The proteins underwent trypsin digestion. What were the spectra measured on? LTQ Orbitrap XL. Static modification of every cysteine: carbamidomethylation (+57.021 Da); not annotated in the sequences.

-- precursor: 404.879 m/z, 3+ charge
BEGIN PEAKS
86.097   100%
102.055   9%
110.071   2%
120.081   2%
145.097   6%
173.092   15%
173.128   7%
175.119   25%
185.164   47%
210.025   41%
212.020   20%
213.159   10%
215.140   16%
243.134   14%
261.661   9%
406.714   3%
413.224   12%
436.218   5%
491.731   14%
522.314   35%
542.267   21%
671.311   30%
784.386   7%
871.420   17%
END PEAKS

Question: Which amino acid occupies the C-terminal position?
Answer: Arginine, R.

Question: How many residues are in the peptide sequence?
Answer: Its length is 10 residues.

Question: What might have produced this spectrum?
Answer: VLESLEETHR, 0.99

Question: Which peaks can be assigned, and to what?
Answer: 175.12: y1 +R; 413.22: y3 +TH; 542.27: y4 +E; 671.31: y5 +E; 784.39: y6 +L; 871.42: y7 +S; 436.22: y7 2+; 213.16: b2 +VL; 491.73: y8-H2O 2+; 185.16: a2; 215.14: internal-LE-CO; 243.13: internal-LE; 86.10: imm L/I; 102.06: imm E; 110.07: imm H

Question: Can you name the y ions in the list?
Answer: y1, y3, y4, y5, y6 and y7.

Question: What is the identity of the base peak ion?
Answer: Peak m/z 86.097 -> imm L/I: the immonium ion of leucine or isoleucine.

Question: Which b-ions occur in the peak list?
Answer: b2.

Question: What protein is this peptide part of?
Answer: Glutamate--cysteine ligase (gshA, Q88R90), residues 79 to 88.